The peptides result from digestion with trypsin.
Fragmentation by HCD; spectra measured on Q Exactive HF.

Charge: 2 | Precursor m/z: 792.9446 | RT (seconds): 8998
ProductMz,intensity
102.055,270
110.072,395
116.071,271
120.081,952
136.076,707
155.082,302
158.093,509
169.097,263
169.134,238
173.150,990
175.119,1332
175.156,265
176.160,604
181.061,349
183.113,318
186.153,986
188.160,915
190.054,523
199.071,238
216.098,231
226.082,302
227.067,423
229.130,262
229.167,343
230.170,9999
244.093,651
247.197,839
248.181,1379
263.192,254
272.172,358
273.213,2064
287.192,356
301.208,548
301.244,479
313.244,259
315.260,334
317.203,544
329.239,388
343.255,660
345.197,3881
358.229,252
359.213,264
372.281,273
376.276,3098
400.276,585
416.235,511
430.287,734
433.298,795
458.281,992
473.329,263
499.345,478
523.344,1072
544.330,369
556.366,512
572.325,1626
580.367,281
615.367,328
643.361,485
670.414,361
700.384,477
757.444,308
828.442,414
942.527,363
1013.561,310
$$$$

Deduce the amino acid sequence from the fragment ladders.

Precursor at m/z 792.9446 and 2+, hence neutral mass 1583.875 Da.

From a start of water plus a proton (19.018), the y ions read from the C-terminal end:
y1 376.276: +357.258 = K(+229.16)
y2 523.344: +147.068 = F
y3 670.414: +147.070 = F
y4 757.444: +87.030 = S
y6 942.527: +185.083 = a gap, perhaps A + N, or G + Q
y7 1013.561: +71.034 = A
Beyond the last y ion, up to the whole peptide (MH+): 571.32 = a gap (residues unknown)

The b-ion series, read from the N-terminus, with a start of 1.007 (one proton):
b1 345.197: +344.190 = D with the terminal +229.16
b2 458.281: +113.084 = L/I
b3 572.325: +114.044 = N
b4 643.361: +71.036 = A
b5 700.384: +57.023 = G
b6 828.442: +128.058 = Q

The peptide matched here is [+229.1629]-DLNAGQSFFK[+229.1629]; its mass is calculated as 1583.871 Da. Caveat: nothing in these steps tells L from I.

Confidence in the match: high, 99%
Identified fragments:
120.081,Imm-F
230.170,intact tag
317.203,a1
345.197,b1
376.276,y1
430.287,a2
458.281,b2
523.344,y2
544.330,a3
572.325,b3
615.367,a4
643.361,b4
670.414,y3
700.384,b5
757.444,y4
828.442,b6
942.527,y6
1013.561,y7